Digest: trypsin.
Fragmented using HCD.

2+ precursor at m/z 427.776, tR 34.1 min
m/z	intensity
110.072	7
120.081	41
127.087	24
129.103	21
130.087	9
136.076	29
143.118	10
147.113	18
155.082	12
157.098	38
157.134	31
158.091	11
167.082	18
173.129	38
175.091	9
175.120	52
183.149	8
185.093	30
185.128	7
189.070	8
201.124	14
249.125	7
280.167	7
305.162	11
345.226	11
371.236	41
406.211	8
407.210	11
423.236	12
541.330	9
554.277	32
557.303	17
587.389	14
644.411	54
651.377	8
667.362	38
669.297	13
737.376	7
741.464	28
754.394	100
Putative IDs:
* IPGSIVLR, possible
* LPGSIVIR, possible
Measured neutral mass: 853.537 Da
Annotated peaks (best match): 644.411: y6; 175.120: y1; 371.236: y7²⁺; 741.464: y7; 587.389: y5; 158.091: y1-NH3; 183.149: a2